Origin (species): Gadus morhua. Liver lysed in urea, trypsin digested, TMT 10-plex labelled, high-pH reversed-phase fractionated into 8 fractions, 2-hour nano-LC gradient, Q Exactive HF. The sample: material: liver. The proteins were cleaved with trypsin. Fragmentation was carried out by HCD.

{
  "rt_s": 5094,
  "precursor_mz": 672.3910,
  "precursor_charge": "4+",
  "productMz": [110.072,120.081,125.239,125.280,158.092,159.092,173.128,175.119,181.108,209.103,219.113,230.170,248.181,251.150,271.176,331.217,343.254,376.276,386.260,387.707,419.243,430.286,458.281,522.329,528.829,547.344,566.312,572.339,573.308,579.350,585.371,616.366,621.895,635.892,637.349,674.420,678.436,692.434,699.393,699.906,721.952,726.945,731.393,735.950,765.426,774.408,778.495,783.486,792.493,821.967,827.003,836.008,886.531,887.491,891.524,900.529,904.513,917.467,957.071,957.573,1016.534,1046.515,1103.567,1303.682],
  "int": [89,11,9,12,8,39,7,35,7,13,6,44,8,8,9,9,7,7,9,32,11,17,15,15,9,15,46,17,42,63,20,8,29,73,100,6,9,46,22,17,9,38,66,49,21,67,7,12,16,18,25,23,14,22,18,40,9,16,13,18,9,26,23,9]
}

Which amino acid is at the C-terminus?
Arginine, R.

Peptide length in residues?
It has 20 residues.

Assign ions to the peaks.
175.119 → y1
419.243 → y3
566.312 → y4
637.349 → y5
774.408 → y6
387.707 → y6²⁺
887.491 → y7
1016.534 → y8
1103.567 → y9
1303.682 → y11
765.426 → y13²⁺
343.254 → b1
458.281 → b2
573.308 → b3
522.329 → b5²⁺
579.350 → b7²⁺
635.892 → b8²⁺
692.434 → b9²⁺
735.950 → b10²⁺
792.493 → b11²⁺
836.008 → b12²⁺
900.529 → b13²⁺
957.071 → b14²⁺
158.092 → y1-NH3
271.176 → y2-NH3
726.945 → b10-H2O²⁺
783.486 → b11-H2O²⁺
827.003 → b12-H2O²⁺
891.524 → b13-H2O²⁺
430.286 → a2
181.108 → internal HA-CO
209.103 → internal HA
219.113 → internal AF
251.150 → internal LH
110.072 → H immonium
120.081 → F immonium
230.170 → intact tag
957.573 → b14²⁺ M+1

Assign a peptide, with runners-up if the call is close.
* [TMT6plex]-IDDLK[TMT6plex]GGLLSLSELHAFMLR - 99%
Probable co-eluting peptide: [TMT6plex]-TVWDWELMNDIK[TMT6plex]PIWQR, 4+, precursor 672.87. Ions: b3 616.366, y5 699.393, b4 731.393, b5 917.467, b6 1046.515